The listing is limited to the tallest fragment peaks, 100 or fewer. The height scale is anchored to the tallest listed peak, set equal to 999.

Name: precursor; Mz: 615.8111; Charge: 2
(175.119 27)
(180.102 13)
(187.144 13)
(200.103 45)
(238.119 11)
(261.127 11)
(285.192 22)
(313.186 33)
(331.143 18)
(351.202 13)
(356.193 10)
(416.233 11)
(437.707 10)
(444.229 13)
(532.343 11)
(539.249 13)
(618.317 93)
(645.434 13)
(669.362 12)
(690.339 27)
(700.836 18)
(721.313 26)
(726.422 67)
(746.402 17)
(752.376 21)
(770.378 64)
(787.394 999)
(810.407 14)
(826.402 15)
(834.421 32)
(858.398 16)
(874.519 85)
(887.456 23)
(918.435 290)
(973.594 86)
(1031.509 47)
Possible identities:
#1 GAALMPASEVER | 90%
Mods: none
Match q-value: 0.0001
Protein match: Bacterial surface antigen (D15) domain-containing protein (CHLRE_03g175200v5, A8IE32)
Protein positions: 253-264
Taxon: Chlamydomonas reinhardtii
Observed mass: 1229.608 Da
Order not shown by the fragments: G1-A3, A7-E11
Peak assignments: [(175.119, "y1"), (200.103, "b3"), (285.192, "a4"), (313.186, "b4"), (416.233, "a5"), (444.229, "b5"), (690.339, "y6"), (770.378, "y7-NH3"), (787.394, "y7"), (918.435, "y8"), (1031.509, "y9")]

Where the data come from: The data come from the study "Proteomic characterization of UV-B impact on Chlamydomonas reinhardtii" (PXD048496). The sample was prepared from Chlamydomonas reinhardtii. The proteins were cleaved with trypsin. Run on Q Exactive HF.